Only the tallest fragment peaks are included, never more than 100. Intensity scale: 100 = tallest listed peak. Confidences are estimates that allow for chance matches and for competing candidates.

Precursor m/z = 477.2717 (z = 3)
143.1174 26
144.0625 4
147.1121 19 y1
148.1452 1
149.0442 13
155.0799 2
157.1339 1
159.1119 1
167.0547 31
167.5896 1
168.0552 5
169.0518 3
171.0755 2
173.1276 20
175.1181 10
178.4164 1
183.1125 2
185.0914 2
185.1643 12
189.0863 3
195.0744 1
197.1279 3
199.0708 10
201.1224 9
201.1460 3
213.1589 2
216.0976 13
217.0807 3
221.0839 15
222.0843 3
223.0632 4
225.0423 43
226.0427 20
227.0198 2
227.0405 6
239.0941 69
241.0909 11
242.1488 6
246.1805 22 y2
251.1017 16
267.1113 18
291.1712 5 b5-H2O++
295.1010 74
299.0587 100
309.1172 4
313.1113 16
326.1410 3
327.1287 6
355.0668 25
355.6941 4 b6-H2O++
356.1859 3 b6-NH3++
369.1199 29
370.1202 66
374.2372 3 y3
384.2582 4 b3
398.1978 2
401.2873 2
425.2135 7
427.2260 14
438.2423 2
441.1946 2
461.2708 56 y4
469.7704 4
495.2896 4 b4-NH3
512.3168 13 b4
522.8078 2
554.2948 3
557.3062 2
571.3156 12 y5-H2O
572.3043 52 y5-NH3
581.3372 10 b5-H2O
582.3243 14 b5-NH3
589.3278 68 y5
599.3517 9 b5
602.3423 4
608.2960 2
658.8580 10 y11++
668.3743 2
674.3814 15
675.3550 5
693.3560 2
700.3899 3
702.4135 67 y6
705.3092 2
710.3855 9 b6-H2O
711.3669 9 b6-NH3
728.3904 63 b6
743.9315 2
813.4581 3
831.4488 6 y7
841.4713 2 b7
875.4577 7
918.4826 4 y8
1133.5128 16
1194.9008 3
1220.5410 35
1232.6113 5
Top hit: LK[Methyl]QQSELQSQVK
Est. probability: 85%
Alternative assignments: none
Mods: methylation on K2
Precursor error: -0.3 ppm
Explained intensity: 35%
Bond coverage: 10 of 11
Source protein: Isoform 2 of Nebulette (NEBL, O76041-2)
Protein positions: 74-85

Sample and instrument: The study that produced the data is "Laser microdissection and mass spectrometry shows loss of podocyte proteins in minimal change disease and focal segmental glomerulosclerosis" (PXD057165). The sample derives from Homo sapiens. Sample conditions: material: kidney glomeruli (laser-microdissected, FFPE biopsy); clinical group: control (time zero kidney transplant). The protein sample was treated with trypsin for digestion. Mass spectrometer: Q Exactive.